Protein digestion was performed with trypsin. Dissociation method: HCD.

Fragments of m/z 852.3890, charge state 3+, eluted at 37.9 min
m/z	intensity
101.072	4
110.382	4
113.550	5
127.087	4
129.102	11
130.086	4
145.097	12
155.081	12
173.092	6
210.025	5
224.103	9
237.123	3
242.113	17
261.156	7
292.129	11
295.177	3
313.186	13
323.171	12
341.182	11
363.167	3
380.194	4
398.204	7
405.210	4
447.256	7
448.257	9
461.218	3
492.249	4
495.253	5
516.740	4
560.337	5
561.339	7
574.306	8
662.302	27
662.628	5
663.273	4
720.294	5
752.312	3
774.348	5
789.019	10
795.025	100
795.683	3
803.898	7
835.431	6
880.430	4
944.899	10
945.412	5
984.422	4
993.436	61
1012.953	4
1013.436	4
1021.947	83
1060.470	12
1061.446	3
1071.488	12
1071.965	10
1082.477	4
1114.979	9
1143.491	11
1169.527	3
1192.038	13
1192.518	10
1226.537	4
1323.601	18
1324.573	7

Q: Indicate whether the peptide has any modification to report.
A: No, none.

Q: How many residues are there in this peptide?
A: 27 residues.

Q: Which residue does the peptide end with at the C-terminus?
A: The residue is lysine (K).

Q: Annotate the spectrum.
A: 880.430 is y9, 1082.477 is y11 +SD, 1169.527 is y12 +S, 1226.537 is y13 +G, 1323.601 is y14 +P, 662.302 is y14^2+, 774.348 is y16^2+ +SH, 944.899 is y19^2+ +PDE, 993.436 is y20^2+ +P, 1021.947 is y21^2+ +G, 1071.488 is y22^2+ +V, 1114.979 is y23^2+ +S, 1143.491 is y24^2+ +G, 1192.038 is y25^2+ +P, 795.025 is y25^3+, 173.092 is b2 +TA, 129.102 is y1-18, 130.086 is y1-17, 984.422 is y20-18^2+, 1012.953 is y21-18^2+, 1013.436 is y21-17^2+, 155.081 is b2-18, 495.253 is b6-18, 145.097 is a2, 224.103 is int PGS-18, 242.113 is int PGS, 341.182 is int PGSV, 398.204 is int PGSVG, 663.273 is int PPDESH, 101.072 is imm(Q)

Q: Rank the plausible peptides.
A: TAPGSVGPPDESHPGSSDSSASQSSVK
Chance of being right: 0.99
Could also be: none